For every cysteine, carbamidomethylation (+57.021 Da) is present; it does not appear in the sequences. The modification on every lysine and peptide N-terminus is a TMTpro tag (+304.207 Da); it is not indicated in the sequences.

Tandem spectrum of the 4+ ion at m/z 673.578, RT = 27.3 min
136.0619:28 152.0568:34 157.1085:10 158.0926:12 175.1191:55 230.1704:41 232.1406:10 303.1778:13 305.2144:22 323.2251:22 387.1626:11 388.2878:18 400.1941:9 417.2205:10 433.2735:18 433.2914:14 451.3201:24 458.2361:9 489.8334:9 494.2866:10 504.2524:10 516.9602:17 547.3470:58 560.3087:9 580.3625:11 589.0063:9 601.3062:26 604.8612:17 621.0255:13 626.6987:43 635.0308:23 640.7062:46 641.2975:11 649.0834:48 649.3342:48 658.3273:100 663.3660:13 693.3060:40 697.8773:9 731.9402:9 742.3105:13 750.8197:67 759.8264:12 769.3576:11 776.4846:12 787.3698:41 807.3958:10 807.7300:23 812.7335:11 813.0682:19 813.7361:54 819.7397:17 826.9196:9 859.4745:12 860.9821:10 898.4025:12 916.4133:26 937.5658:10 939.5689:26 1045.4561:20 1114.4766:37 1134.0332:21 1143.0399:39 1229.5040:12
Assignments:
157.11 → y1-18
158.09 → y1-17
175.12 → y1
303.18 → y2
305.21 → whole tag
387.16 → internal DDR
400.19 → y3-17
417.22 → y3
433.27 → b1
433.29 → b2^2
489.83 → b3^2
504.25 → y4
547.35 → b4^2
601.31 → y5
604.86 → b5^2
641.30 → y6-17
649.08 → p-98^4
649.33 → p-98^4 M+1
658.33 → y6
693.31 → y12-98^2
750.82 → y13-98^2
769.36 → y7-18
787.37 → y7
898.40 → y8-18
916.41 → y8
1045.46 → y9
1114.48 → y10-98
1229.50 → y11-98
Possible sequences:
#1 QKIDDRDS(+79.97)EEEGPSNQR (99%)
PTMs: phosphorylation on S8
Elemental formula: C94[13C]14H178N29[15N]4O44P
Monoisotopic mass: 2690.2794 Da
Bonds covered: 14 of 16
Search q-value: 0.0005
Neutral mass: 2690.283 Da
Order not shown by the fragments: R6-S8

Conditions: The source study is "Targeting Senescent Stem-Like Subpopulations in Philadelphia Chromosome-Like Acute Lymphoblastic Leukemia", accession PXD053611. Species of origin: Mus musculus. Conditions of this sample: run type: fraction series; material: leukemia cells from xenograft; health: CRLF2-rearranged Ph-like B-cell acute lymphoblastic leukemia; treatment: ruxolitinib in vivo; extract: TiO2 phosphopeptide enrichment; mixed channels: ruxolitinib 0, 3, 7, 28, 56 days in two xenograft models; fraction: 15. Enzymatic digestion was performed using trypsin. MS instrument: Q Exactive HF | fragmentation: HCD.